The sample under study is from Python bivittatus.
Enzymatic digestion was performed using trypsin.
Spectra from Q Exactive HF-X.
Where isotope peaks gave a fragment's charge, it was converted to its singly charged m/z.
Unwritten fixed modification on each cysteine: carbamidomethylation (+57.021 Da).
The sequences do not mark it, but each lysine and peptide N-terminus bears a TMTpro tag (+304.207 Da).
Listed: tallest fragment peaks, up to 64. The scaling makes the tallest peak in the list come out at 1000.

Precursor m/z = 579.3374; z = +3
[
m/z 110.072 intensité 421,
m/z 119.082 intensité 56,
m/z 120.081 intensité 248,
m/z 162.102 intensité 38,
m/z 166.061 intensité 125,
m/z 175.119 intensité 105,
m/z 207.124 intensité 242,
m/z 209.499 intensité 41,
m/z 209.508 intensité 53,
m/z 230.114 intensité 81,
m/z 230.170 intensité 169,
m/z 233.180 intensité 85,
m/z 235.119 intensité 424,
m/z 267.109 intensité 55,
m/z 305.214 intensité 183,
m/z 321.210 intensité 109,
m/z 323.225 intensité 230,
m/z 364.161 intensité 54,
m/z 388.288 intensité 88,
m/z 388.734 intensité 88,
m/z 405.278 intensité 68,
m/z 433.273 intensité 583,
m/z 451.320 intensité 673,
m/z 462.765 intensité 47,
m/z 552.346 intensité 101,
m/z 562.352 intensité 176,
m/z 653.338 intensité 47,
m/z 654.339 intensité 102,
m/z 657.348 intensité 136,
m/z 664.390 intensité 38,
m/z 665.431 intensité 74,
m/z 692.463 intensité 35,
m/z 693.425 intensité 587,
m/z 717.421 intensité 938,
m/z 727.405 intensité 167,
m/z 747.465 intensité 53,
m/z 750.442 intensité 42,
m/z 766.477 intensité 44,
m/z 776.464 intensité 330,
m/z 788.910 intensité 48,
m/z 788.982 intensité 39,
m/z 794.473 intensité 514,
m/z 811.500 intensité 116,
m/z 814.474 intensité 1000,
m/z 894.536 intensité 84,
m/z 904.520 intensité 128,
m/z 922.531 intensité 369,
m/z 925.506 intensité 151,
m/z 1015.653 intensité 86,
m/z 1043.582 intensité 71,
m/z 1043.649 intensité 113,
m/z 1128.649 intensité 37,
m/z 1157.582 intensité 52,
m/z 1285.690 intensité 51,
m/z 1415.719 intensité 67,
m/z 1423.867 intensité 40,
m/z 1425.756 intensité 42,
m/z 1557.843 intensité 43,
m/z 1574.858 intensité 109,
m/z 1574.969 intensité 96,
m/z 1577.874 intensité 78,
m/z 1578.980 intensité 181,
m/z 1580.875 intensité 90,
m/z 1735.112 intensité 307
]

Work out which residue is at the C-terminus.
K, that is, lysine.

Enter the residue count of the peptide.
Its length is 9 residues.

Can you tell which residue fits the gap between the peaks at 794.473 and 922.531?
The observed gap, 128.058, agrees with the residue mass of glutamine (Q), 128.059.

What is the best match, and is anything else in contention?
QFLTQPHEK
Match probability: 99%

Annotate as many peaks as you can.
imm(H) = 110.072; imm(F) = 120.081; internal PH-CO = 207.124; internal TQ = 230.114; internal PH = 235.119; internal HE = 267.109; intact tag = 305.214; internal PHE = 364.161; a(1) = 405.278; b(1) = 433.273; y(1) = 451.320; y(5)-H2O++ = 462.765; a(2) = 552.346; y(2)-H2O = 562.352; a(3) = 665.431; b(3) = 693.425; y(3) = 717.421; a(4) = 766.477; b(4)-H2O = 776.464; b(4) = 794.473; y(4) = 814.474; a(5) = 894.536; b(5)-H2O = 904.520; b(5) = 922.531; y(5)-NH3 = 925.506; y(6) = 1043.582; b(8) = 1285.690

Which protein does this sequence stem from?
RING-type E3 ubiquitin transferase (TRIM25, A0A9F5INY1), residues 358 to 366.

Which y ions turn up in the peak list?
y1, y3, y4 and y6.